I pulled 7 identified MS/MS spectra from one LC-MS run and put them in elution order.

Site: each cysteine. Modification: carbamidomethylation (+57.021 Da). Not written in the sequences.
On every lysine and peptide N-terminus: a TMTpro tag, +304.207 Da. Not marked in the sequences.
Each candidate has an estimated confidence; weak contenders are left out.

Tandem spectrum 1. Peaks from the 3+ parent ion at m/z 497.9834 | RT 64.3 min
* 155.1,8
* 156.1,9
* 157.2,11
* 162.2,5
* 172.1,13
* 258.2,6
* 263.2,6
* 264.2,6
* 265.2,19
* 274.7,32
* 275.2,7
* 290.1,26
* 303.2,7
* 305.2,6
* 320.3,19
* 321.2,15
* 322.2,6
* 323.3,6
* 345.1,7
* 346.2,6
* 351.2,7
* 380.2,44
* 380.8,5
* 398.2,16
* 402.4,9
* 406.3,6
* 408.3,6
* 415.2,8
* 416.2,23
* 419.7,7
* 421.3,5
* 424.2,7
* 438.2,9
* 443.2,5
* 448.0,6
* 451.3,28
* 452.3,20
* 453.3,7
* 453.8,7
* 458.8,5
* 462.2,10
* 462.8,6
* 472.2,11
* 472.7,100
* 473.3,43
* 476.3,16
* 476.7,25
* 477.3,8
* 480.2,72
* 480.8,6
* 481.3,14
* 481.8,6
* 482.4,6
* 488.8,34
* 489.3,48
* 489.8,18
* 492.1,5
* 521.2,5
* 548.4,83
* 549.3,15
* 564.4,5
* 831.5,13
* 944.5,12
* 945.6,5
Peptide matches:
1) IADQVIPK - probable, 95%
Annotated peaks: 451.3 -> y1+ | 548.4 -> y2+ | 274.7 -> y2++ | 380.8 -> y4++ | 489.3 -> b2+ | 831.5 -> b5+ | 416.2 -> b5++ | 944.5 -> b6+ | 472.7 -> b6++ | 549.3 -> y2+ isotope | 945.6 -> b6+ isotope

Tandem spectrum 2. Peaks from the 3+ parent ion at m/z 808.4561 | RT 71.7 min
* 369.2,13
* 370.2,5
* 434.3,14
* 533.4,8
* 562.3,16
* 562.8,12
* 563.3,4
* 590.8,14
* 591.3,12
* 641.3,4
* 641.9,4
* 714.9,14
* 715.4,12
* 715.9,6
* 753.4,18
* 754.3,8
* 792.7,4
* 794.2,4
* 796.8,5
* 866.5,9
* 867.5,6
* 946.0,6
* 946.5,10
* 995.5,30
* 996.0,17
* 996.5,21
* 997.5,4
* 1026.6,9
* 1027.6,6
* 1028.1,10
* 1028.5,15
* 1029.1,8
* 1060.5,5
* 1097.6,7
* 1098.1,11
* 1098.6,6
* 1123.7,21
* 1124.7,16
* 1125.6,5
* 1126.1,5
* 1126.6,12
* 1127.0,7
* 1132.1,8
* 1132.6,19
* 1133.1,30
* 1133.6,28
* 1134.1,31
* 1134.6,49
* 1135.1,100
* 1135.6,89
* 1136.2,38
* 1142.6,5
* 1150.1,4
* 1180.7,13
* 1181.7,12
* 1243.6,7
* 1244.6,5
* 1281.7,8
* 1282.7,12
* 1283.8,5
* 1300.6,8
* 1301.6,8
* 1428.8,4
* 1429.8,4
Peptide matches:
1) EVGYLEFTGPPQKPPR - secure, 99%
Annotated peaks: 369.2 -> y3+ | 1026.6 -> y6+ | 1123.7 -> y7+ | 1180.7 -> y8+ | 590.8 -> y8++ | 1281.7 -> y9+ | 641.3 -> y9++ | 1428.8 -> y10+ | 714.9 -> y10++ | 946.5 -> y14++ | 996.0 -> y15++ | 434.3 -> b1+ | 533.4 -> b2+ | 753.4 -> b4+ | 866.5 -> b5+ | 1142.6 -> b7+ | 1243.6 -> b8+ | 1300.6 -> b9+ | 1028.5 -> b13++ | 1282.7 -> b9-H2O+ | 562.3 -> a3+ or y7++ | 370.2 -> y3+ isotope | 754.3 -> b4+ isotope | 867.5 -> b5+ isotope | 1027.6 -> y6+ isotope | 1124.7 -> y7+ isotope | 1181.7 -> y8+ isotope | 1244.6 -> b8+ isotope | 1283.8 -> b9-H2O+ isotope | 1301.6 -> b9+ isotope | 1429.8 -> y10+ isotope

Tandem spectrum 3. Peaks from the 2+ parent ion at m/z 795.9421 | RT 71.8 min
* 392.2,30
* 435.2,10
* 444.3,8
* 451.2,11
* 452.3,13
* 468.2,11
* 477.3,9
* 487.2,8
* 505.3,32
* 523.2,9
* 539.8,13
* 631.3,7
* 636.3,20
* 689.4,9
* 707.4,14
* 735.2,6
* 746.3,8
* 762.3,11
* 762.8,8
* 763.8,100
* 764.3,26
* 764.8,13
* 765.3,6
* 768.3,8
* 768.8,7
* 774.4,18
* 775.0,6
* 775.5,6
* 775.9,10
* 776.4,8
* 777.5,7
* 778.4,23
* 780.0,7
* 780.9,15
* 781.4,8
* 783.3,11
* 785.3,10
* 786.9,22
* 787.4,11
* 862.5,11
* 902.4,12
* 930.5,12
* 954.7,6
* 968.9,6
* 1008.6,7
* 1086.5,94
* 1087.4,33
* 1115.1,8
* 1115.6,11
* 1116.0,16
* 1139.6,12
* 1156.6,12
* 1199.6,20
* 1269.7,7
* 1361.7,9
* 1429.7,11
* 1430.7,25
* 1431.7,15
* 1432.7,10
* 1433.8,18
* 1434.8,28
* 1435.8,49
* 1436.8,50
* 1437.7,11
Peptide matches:
1) SLPSGPSPEIFR - secure, 99%
Annotated peaks: 435.2 -> y3+ | 902.4 -> y8+ | 1086.5 -> y10+ | 1199.6 -> y11+ | 392.2 -> b1+ | 505.3 -> b2+ | 689.4 -> b4+ | 746.3 -> b5+ | 930.5 -> b7+ | 1156.6 -> b9+ | 1269.7 -> b10+ | 487.2 -> b2-H2O+ | 477.3 -> a2+ | 786.9 -> parent-H2O++ | 1087.4 -> y10+ isotope

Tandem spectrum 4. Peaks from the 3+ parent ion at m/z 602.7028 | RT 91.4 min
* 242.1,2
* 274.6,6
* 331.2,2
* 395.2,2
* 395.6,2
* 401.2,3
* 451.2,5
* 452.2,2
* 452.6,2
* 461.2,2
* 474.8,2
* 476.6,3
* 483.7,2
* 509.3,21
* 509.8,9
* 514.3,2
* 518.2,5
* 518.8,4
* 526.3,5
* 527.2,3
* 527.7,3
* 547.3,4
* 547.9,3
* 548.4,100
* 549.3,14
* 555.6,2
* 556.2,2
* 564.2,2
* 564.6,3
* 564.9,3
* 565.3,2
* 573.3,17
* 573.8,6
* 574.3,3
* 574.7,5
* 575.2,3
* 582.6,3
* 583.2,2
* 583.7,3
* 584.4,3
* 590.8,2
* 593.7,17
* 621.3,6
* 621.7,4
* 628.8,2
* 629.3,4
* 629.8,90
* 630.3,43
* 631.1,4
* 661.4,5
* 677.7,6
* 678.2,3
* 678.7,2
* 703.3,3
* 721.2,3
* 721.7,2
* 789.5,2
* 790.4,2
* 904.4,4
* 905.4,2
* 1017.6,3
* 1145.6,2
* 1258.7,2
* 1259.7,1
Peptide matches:
1) LSVDANLQIPK - secure, 99%
Annotated peaks: 451.2 -> y1+ | 548.4 -> y2+ | 661.4 -> y3+ | 789.5 -> y4+ | 904.4 -> b6+ | 1017.6 -> b7+ | 1145.6 -> b8+ | 573.3 -> b8++ | 1258.7 -> b9+ | 629.8 -> b9++ | 593.7 -> y8-NH3++ | 509.3 -> b7++ or y6++ | 452.2 -> y1+ isotope | 549.3 -> y2+ isotope | 905.4 -> b6+ isotope | 1259.7 -> b9+ isotope

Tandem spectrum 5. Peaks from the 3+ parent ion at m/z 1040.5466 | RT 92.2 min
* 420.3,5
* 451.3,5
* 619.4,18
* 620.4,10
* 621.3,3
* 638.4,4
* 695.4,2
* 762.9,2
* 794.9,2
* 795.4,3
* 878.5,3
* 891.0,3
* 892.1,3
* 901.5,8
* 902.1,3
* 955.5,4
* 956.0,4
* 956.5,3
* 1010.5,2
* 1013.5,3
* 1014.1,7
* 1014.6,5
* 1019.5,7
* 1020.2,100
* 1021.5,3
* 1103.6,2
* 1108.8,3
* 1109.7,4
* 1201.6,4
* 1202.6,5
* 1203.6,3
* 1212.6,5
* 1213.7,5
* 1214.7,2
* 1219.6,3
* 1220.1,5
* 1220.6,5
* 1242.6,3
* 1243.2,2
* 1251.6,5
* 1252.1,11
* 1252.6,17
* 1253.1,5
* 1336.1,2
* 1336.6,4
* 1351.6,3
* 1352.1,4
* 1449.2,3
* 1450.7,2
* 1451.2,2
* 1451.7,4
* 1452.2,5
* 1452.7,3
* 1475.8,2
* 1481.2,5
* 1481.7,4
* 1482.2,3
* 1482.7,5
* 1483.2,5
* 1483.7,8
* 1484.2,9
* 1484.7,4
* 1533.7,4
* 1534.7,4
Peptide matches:
1) DFAGPYFVSEDNM[Oxidation]AFGKPAK - probable, 90%
Annotated peaks: 451.3 -> y1+ | 619.4 -> y3+ | 1108.8 -> y5+ | 420.3 -> b1+ | 638.4 -> b3+ | 695.4 -> b4+ | 955.5 -> b6+ | 1201.6 -> b8+

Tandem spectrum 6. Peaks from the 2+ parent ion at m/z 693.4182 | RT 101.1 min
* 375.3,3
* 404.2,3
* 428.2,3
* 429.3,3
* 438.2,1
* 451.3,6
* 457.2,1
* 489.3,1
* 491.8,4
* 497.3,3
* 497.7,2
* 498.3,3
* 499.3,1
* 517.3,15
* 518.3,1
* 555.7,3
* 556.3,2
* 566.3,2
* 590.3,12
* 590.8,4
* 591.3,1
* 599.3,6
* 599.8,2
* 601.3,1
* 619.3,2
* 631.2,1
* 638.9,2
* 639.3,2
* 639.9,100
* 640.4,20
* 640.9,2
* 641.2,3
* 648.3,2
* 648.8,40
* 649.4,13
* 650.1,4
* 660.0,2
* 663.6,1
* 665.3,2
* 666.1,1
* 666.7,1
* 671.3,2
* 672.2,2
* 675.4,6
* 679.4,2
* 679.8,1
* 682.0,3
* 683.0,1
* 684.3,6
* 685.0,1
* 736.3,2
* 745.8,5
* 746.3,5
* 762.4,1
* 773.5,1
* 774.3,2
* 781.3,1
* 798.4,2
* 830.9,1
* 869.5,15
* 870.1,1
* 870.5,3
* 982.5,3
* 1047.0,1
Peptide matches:
1) VLPPSALQSVA - probable, 90%
Annotated peaks: 675.4 -> y7+ | 869.5 -> y9+ | 517.3 -> y5+ or b2+

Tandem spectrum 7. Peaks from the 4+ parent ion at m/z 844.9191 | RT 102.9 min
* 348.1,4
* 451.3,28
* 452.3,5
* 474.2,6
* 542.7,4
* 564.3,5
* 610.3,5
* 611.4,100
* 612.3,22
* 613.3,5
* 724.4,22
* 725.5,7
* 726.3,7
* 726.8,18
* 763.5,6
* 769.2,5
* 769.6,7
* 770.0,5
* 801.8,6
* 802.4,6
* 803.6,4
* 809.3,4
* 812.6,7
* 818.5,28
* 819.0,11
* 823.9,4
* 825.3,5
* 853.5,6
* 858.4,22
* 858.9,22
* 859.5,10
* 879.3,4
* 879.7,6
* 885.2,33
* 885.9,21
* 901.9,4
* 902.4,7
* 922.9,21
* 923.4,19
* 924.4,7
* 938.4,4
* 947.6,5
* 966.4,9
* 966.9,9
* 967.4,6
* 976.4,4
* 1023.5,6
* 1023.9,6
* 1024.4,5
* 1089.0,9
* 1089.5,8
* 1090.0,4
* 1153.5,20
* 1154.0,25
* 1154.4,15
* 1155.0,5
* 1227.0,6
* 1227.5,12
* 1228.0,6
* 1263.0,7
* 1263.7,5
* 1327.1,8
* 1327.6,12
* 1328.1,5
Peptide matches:
1) TSAAQAIHPGCGFLSENMEFAELCK - secure, 99%
Annotated peaks: 451.3 -> y1+ | 611.4 -> y2+ | 724.4 -> y3+ | 853.5 -> y4+ | 564.3 -> b3+ | 763.5 -> b5+ | 947.6 -> b7+ | 858.9 -> b14++ | 901.9 -> b15++ | 966.9 -> b16++ | 1023.5 -> b17++ | 1089.0 -> b18++ | 1154.0 -> b19++ | 1227.5 -> b20++ | 1327.6 -> b22++ | 885.2 -> b22+++ | 452.3 -> y1+ isotope | 612.3 -> y2+ isotope | 725.5 -> y3+ isotope

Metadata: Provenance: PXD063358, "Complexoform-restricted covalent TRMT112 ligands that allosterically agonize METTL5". Sample source (organism): Homo sapiens. Ramos cells treated with competitors (50 µM, 3 h) then alkyne probes (10 µM, 1 h); lysate click-conjugated to biotin-azide, streptavidin-enriched, on-bead trypsin digest, TMT labelled, fractionated; C18 nanoLC, Orbitrap MS3-based TMT quantification. Conditions of this sample: strain: Ramos; material: cells; extract: streptavidin enrichment of probe-labelled proteins (protein-directed ABPP); method: TMT multiplex, MS3, Orbitrap; multiplexed conditions: DMSO or competitors FWG-1A, FWG-1B, FWG-2A, FWG-2B (50 µM, 3 h) followed by alkyne probes FWG-3A, FWG-3B, FWG-4A, FWG-4B (10 µM, 1 h); fraction: 08. Proteins were cut into peptides with trypsin. Which fragmentation method? CID. Fragment tolerance: 0.5 m/z.